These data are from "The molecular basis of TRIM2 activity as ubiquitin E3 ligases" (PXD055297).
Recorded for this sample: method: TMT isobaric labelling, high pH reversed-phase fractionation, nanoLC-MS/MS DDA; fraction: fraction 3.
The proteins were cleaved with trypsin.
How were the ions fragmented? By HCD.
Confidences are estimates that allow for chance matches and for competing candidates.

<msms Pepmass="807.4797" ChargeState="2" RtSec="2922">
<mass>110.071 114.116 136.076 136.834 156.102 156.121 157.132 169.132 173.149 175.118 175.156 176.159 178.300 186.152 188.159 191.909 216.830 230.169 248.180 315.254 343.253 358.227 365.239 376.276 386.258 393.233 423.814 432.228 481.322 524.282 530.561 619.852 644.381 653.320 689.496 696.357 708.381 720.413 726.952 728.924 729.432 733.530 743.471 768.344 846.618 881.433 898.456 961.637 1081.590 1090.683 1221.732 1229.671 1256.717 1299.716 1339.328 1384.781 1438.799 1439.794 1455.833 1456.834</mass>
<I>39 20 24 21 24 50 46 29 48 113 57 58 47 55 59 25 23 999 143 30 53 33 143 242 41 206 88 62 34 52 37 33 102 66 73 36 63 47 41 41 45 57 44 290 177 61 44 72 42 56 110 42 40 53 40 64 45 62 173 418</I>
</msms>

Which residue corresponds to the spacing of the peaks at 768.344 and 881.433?
That is a gap of 113.089, so it matches leucine or isoleucine (L/I) (residue mass 113.084).

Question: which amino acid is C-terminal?
K = lysine.

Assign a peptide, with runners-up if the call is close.
#1 [TMT6plex]-YMEDLK[TMT6plex]K[TMT6plex], high, 99%

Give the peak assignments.
230.169 (cleaved tag), 768.344 (b4), 376.276 (y1), 393.233 (b1), 846.618 (y3), 365.239 (a1), 1221.732 (y6), 961.637 (y4), 653.320 (b3), 881.433 (b5), 733.530 (y2), 1090.683 (y5), 524.282 (b2), 481.322 (y4++), 619.852 (b6++), 136.076 (imm. Y)

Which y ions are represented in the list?
y1, y2, y3, y4, y5 and y6.

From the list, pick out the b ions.
b1, b2, b3, b4, b5 and b6.

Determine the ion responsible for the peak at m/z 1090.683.
Ion y5 is the peak at m/z 1090.683: the last 5 residues (EDLKK), charge 1+.